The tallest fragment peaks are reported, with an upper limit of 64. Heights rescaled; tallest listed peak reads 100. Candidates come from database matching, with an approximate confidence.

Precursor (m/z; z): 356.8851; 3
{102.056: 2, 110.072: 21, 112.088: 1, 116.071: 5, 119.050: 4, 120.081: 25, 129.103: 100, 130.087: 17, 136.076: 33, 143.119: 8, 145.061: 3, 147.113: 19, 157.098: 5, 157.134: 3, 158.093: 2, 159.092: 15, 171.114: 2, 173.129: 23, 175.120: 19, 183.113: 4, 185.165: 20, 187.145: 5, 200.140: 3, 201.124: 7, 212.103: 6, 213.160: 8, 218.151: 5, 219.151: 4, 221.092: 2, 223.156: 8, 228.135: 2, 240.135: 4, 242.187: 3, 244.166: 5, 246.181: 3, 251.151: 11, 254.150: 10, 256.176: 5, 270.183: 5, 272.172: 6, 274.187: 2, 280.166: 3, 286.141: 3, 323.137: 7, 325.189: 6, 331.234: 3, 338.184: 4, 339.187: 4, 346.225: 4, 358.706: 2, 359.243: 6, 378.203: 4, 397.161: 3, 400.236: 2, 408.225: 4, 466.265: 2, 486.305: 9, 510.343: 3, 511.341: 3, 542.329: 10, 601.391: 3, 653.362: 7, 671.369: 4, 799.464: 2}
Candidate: GVIKEPNLAK
Assignment confidence: 99%
Competing matches: none found
Modifications: none; Formula: C48H85N13O14; From protein: Metacaspase-1A (casA, Q7S232); Location: 316-325; Taxon: Neurospora crassa
Peaks accounted for: immonium E (102.06), a2+ (129.10), y1-NH3+ (130.09), y1+ (147.11), b2+ (157.10), y2-H2O+ (200.14), y2-NH3+ (201.12), y2+ (218.15), a3+ (242.19), b3+ (270.18), PNL internal (325.19), y3+ (331.23), y7++ (400.24), y5+ (542.33), y6-H2O+ (653.36), y6+ (671.37), y7+ (799.46)

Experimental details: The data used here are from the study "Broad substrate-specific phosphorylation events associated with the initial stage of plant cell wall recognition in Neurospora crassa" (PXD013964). The sample was taken from Neurospora crassa. Conditions of this sample: strain: FGSC 2489; genotype: wild type; medium: Vogel's salts, pre-grown on 2% sucrose; treatment: D-xylose; dose: 2 mM; time: 2 minute. Proteins were subjected to digestion with trypsin. The experiment used Q Exactive as its mass spectrometer.